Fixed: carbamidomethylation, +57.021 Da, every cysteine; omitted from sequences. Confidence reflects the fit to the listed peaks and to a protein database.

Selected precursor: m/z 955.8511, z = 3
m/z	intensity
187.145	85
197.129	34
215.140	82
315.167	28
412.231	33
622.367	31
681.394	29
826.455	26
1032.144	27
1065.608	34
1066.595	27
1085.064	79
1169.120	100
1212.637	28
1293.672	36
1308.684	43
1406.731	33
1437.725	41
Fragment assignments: 1169.12 = y20(2+) | 187.15 = a2 | 215.14 = b2 | 1085.06 = y18(2+) | 1293.67 = y11 | 197.13 = b2-H2O | 1406.73 = y12 | 412.23 = y3 | 622.37 = y5 | 1212.64 = y21(2+) | 315.17 = LNS internal | 826.46 = y7
Best hit: ITLNSPAPYFLELLTHQTGFPLHQK
Probability correct: 90%
Modified residues: none
Molecular formula: C135H205N33O36
Share of listed intensity explained: 75%
Bonds covered: 9 of 24
Protein: Oligopeptide ABC transporter, periplasmic oligopeptide-binding protein (BruAb2_0684, Q577U3)
Protein positions: 155-179
Taxon: Brucella abortus
Observed mass: 2864.531 Da

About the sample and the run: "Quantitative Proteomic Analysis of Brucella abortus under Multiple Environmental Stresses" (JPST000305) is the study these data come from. organism=Brucella abortus. Experimental condition: strain: 104-M; material: cells. Cleaved with trypsin. The instrument was Q Exactive.